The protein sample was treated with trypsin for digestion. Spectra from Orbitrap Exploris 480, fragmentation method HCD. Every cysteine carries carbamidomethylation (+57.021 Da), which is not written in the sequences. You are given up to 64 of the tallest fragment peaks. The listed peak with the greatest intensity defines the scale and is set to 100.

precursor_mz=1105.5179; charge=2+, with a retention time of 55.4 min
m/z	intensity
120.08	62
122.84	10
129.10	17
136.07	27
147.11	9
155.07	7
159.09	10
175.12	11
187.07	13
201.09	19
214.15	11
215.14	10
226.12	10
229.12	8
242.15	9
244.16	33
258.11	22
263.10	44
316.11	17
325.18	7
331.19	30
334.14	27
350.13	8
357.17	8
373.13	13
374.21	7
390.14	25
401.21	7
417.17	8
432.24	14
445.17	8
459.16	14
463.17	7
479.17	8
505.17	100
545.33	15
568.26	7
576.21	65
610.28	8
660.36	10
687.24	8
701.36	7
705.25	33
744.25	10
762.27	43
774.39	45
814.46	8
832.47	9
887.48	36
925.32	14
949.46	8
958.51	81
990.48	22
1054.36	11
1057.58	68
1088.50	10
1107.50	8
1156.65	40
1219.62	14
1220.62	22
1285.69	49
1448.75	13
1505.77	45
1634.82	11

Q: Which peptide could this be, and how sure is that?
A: (pyro)-QMFDAEGYEVVAINDLTSPK, probability 0.99

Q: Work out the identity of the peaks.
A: F immonium = 120.08; y1-H2O = 129.10; Y immonium = 136.07; y1 = 147.11; int DA = 187.07; int AE = 201.09; int LT = 215.14; int EV = 229.12; y2 = 244.16; int AEG = 258.11; int FD = 263.10; int DAE = 316.11; y3 = 331.19; int FDA = 334.14; int EGY = 350.13; int DAEG = 373.13; b3 = 390.14; y4 = 432.24; b4 = 505.17; y5 = 545.33; b5 = 576.21; b6-H2O = 687.24; b6 = 705.25; b7 = 762.27; y7 = 774.39; y8 = 887.48; b8 = 925.32; y9 = 958.51; y10 = 1057.58; y11 = 1156.65; y12 = 1285.69; y13 = 1448.75; y14 = 1505.77; y15 = 1634.82

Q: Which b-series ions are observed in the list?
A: b3, b4, b5, b6, b7 and b8.

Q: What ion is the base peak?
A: Ion: b4. m/z: 505.17. Corresponds to the first 4 residues (QMFD), charge 1+.